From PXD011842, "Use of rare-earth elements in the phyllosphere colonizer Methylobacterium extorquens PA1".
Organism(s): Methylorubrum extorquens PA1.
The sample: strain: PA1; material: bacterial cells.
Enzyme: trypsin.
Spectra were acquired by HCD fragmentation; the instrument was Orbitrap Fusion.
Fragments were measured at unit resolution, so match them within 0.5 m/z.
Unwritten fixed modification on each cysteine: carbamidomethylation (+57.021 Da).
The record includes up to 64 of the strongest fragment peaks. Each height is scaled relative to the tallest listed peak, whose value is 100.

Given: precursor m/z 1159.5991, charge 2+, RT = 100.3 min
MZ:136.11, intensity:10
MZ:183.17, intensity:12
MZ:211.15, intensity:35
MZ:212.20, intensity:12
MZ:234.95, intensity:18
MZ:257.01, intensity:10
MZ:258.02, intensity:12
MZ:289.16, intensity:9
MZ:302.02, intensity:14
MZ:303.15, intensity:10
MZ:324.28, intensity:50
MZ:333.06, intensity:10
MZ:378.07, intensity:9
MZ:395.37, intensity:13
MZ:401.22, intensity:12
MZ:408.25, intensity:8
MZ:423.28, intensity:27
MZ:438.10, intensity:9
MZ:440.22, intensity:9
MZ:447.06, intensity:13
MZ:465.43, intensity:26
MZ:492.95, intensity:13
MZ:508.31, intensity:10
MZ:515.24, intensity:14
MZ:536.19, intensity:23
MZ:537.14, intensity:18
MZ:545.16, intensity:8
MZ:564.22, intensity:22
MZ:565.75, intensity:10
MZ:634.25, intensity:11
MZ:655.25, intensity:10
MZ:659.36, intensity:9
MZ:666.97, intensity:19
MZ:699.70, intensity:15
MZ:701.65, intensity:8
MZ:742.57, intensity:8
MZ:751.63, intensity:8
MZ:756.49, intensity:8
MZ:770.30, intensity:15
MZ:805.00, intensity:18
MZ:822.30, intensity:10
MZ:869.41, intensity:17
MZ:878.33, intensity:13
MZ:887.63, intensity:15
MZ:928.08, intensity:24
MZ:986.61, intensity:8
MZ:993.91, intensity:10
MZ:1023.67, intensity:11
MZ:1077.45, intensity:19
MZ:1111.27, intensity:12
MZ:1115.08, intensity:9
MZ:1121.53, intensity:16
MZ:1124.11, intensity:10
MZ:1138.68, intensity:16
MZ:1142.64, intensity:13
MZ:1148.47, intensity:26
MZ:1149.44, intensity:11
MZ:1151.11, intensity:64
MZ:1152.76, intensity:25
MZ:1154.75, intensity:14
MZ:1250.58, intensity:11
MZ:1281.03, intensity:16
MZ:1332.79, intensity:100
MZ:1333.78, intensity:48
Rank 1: YDADVPLIVPEVNADAVVGFSK (confidence 90%)
Modified residues: none
Theoretical neutral mass: 2317.1842 Da
Bond coverage: 6 of 21
Neutral mass: 2317.184 Da
Stretches of unproven order: Y1-D4, P6-I8, P10-A14, D15-V18, G19-K22
Ions assigned:
MZ:136.11, intensity:10, id:?
MZ:183.17, intensity:12, id:?
MZ:211.15, intensity:35, id:?
MZ:212.20, intensity:12, id:?
MZ:234.95, intensity:18, id:?
MZ:257.01, intensity:10, id:?
MZ:258.02, intensity:12, id:?
MZ:289.16, intensity:9, id:?
MZ:302.02, intensity:14, id:?
MZ:303.15, intensity:10, id:?
MZ:324.28, intensity:50, id:?
MZ:333.06, intensity:10, id:?
MZ:378.07, intensity:9, id:?
MZ:395.37, intensity:13, id:?
MZ:401.22, intensity:12, id:?
MZ:408.25, intensity:8, id:?
MZ:423.28, intensity:27, id:?
MZ:438.10, intensity:9, id:y4
MZ:440.22, intensity:9, id:?
MZ:447.06, intensity:13, id:?
MZ:465.43, intensity:26, id:b4
MZ:492.95, intensity:13, id:?
MZ:508.31, intensity:10, id:?
MZ:515.24, intensity:14, id:?
MZ:536.19, intensity:23, id:a5
MZ:537.14, intensity:18, id:?
MZ:545.16, intensity:8, id:?
MZ:564.22, intensity:22, id:b5
MZ:565.75, intensity:10, id:?
MZ:634.25, intensity:11, id:?
MZ:655.25, intensity:10, id:?
MZ:659.36, intensity:9, id:?
MZ:666.97, intensity:19, id:y13++
MZ:699.70, intensity:15, id:?
MZ:701.65, intensity:8, id:?
MZ:742.57, intensity:8, id:?
MZ:751.63, intensity:8, id:?
MZ:756.49, intensity:8, id:b7-H2O
MZ:770.30, intensity:15, id:?
MZ:805.00, intensity:18, id:?
MZ:822.30, intensity:10, id:y8
MZ:869.41, intensity:17, id:b8-H2O or y17-H2O++
MZ:878.33, intensity:13, id:y17++
MZ:887.63, intensity:15, id:b8
MZ:928.08, intensity:24, id:?
MZ:986.61, intensity:8, id:b9
MZ:993.91, intensity:10, id:?
MZ:1023.67, intensity:11, id:?
MZ:1077.45, intensity:19, id:?
MZ:1111.27, intensity:12, id:?
MZ:1115.08, intensity:9, id:?
MZ:1121.53, intensity:16, id:?
MZ:1124.11, intensity:10, id:?
MZ:1138.68, intensity:16, id:?
MZ:1142.64, intensity:13, id:?
MZ:1148.47, intensity:26, id:?
MZ:1149.44, intensity:11, id:?
MZ:1151.11, intensity:64, id:?
MZ:1152.76, intensity:25, id:?
MZ:1154.75, intensity:14, id:?
MZ:1250.58, intensity:11, id:?
MZ:1281.03, intensity:16, id:?
MZ:1332.79, intensity:100, id:y13
MZ:1333.78, intensity:48, id:y13 isotope